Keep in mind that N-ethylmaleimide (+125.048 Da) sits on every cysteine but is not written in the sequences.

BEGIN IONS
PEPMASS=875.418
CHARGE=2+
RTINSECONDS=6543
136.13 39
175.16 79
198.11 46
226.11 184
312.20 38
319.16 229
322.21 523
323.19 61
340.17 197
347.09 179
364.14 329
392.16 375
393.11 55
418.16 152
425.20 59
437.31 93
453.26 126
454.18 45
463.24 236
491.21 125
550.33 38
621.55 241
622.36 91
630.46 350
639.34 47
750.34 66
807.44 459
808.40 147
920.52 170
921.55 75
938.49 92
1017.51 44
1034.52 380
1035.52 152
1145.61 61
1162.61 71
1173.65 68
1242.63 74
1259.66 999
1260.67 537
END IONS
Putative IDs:
1. CYVPQNLGEALDFR - 0.99
Modified residues: only the fixed ones
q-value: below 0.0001
Protein's organism: Homo sapiens
Annotated peaks:
136.13	imm Y
175.16	y1
322.21	y2
364.14	a2
392.16	b2
393.11	b2+i
437.31	y3
463.24	a3
491.21	b3
550.33	y4
621.55	y11-H2O^2 or y5
630.46	y11^2
750.34	y6
807.44	y7
808.40	y7+i
920.52	y8
921.55	y8+i
1017.51	y9-NH3
1034.52	y9
1035.52	y9+i
1145.61	y10-NH3
1162.61	y10
1242.63	y11-NH3
1259.66	y11
1260.67	y11+i

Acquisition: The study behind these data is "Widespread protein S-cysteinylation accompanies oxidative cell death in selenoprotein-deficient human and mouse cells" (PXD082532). Species in the dataset: Homo sapiens and Mus musculus. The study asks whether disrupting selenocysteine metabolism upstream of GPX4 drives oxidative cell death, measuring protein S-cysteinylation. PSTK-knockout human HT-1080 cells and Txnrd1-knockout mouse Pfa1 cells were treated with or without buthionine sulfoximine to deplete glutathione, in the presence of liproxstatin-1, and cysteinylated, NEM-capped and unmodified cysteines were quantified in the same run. In situ TCA precipitation, lysis with NEM thiol blocking, acetone re-precipitation, in-gel trypsin digestion; C18 nanoLC 130-min gradient, Orbitrap Fusion Lumos with FAIMS (-40/-55/-70 V), DDA with HCD and ion-trap MS2. The proteins were cleaved with trypsin. The measurements used Orbitrap Fusion Lumos as the mass spectrometer and HCD for fragmentation. The fragment scans are low resolution (about ±0.5 m/z).